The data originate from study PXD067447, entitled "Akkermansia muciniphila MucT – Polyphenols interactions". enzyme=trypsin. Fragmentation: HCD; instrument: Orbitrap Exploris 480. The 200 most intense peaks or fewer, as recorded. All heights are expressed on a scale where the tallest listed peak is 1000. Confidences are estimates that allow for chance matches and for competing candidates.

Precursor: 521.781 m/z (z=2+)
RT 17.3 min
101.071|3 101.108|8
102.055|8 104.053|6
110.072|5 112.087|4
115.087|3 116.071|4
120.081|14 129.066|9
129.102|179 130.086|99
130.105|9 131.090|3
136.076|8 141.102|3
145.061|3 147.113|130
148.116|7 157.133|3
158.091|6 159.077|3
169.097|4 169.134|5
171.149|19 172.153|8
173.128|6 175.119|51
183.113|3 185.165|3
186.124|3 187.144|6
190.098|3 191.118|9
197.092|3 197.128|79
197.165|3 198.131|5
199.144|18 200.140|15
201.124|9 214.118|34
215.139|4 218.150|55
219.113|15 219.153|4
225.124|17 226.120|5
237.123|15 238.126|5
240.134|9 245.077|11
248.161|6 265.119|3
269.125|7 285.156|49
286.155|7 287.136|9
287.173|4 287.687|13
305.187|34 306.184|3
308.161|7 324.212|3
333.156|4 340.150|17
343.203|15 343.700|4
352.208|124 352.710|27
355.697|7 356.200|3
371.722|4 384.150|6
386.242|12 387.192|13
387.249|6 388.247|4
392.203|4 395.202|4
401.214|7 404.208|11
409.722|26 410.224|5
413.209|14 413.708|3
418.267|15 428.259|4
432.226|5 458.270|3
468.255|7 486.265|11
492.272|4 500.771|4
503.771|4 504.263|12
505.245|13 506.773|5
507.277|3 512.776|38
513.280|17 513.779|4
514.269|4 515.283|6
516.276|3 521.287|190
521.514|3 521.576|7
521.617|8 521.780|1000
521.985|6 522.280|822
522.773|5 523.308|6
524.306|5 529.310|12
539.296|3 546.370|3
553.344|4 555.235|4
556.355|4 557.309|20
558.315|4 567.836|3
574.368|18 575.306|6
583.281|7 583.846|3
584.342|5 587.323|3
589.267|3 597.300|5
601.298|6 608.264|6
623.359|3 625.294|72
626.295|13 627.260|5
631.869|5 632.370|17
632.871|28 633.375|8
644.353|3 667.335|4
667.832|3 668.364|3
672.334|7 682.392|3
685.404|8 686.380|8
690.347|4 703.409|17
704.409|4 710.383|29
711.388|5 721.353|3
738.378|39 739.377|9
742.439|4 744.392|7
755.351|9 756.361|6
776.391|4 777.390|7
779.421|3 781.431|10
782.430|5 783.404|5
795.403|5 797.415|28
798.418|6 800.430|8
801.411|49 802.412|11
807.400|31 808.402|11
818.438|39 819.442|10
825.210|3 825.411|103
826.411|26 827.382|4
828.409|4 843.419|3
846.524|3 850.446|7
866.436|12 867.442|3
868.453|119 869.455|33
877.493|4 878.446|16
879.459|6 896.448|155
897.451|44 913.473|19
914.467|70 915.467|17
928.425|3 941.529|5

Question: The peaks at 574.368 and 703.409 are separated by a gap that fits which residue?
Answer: Taking the difference yields 129.041, in agreement with glutamate (E), residue mass 129.043.

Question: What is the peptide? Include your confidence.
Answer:
- (-17.03)-QIDERISAK | 99%

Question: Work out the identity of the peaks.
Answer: imm Q 101.07; imm K 101.11; imm E 102.06; imm R-NH3 112.09; y1-H2O 129.10; y1-NH3 130.09; y1-H2O+i 130.11; y1-NH3+i 131.09; y1 147.11; y1+i 148.12; SA internal 159.08; a2 197.13; a2+i 198.13; y2-H2O 200.14; y2-NH3 201.12; y2 218.15; y2+i 219.15; b2 225.12; DE internal 245.08; y3-H2O 287.17; y5²⁺ 287.69; b3 340.15; y6-H2O²⁺ 343.20; y6²⁺ 352.21; y6²⁺+i 352.71; b7-H2O²⁺ 404.21; y7²⁺ 409.72; y7²⁺+i 410.22; b7²⁺ 413.21; b7²⁺+i 413.71; y4 418.27; RISA internal 428.26; ERIS internal 486.27; prec-H2O²⁺ 512.78; prec-H2O²⁺+i 513.28; prec-H2O²⁺+2i 513.78; prec²⁺ 521.78; prec²⁺+i 522.28; y5-H2O 556.36; y5 574.37; a5 597.30; b5-NH3 608.26; b5 625.29; b5+i 626.30; y6-H2O 685.40; y6-NH3 686.38; y6 703.41; y6+i 704.41; a6 710.38; a6+i 711.39; b6-NH3 721.35; b6 738.38; b6+i 739.38; a7 797.42; a7+i 798.42; y7-H2O 800.43; y7-NH3 801.41; y7-NH3+i 802.41; b7-H2O 807.40; b7-H2O+i 808.40; y7 818.44; y7+i 819.44; b7 825.41; b7+i 826.41; a8 868.45; a8+i 869.46; b8 896.45; b8+i 897.45

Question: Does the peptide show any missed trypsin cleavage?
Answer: n = 1; after R5.

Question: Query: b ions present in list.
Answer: b2, b3, b5, b6, b7 and b8.

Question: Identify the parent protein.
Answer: Peptidyl-prolyl cis-trans isomerase (Amuc_1282, B2URM2), residues 109 to 117.

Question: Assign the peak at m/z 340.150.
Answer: m/z 340.150 is b3: the first 3 residues (QID), charge 1+.